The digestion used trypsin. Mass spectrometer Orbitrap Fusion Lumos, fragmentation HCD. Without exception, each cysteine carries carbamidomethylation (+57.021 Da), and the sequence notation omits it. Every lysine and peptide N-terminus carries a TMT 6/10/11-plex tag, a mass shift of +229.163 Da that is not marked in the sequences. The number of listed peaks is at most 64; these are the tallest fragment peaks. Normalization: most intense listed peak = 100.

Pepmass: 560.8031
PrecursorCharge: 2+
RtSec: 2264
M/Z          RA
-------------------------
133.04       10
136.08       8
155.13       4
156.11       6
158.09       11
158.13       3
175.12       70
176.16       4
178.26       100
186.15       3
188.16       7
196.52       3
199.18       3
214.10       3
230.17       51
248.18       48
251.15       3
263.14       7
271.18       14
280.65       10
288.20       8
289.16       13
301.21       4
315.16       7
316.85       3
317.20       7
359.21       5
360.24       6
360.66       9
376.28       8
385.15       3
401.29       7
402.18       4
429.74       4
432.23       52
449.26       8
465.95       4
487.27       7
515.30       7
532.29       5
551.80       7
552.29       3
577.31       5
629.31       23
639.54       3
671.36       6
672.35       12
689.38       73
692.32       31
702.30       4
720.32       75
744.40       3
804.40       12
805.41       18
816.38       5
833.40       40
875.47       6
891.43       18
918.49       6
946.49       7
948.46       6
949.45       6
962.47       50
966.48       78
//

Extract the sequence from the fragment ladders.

Precursor m/z = 560.8031, charge = 2+, neutral mass = 1119.592 Da.

y ladder, starting at 19.018 for water plus a proton, read from the C-terminus:
y1 175.12: +156.10 = R
y2 288.20: +113.08 = L/I
y3 401.29: +113.09 = L/I
y5 689.38: +288.09 = a gap (could be C(+57.02) + Q, in either order)
y6 804.40: +115.02 = D
MH+ exceeds the last y ion by 316.20, corresponding to S with the terminal +229.16

The b ions, taken from the N-terminus, build up from a proton (1.007):
b1 317.20: +316.19 = S with the terminal +229.16
b2 432.23: +115.03 = D
b4 720.32: +288.09 = a gap (could be C(+57.02) + Q, in either order)
b5 833.40: +113.08 = L/I
b6 946.49: +113.09 = L/I
From the last b ion to the whole peptide (MH+ - H2O): 156.10 = R

Combined: SD[288.09]LLR. These steps give only the mass of each gap. L = Leu or Ile.

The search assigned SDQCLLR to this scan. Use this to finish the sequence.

288.09 Da is QC(cam), whose residues add up to 288.089.
Peptide mass: 1119.591 Da (calculated).

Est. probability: 0.95
Matched peaks:
b4 720.32
y5 689.38
y1 175.12
b2 432.23
whole tag 230.17
b5 833.40
a4 692.32
a5 805.41
y2-17 271.18
y6 804.40
y5-17 672.35
y1-17 158.09
Imm-C(cam) 133.04
y2 288.20
b1 317.20
precursor-18^2+ 551.80
y3 401.29
b6 946.49
a6 918.49
a3 532.29
b5-17 816.38
b4-18 702.30
int QCL 402.18
precursor-17^2+ 552.29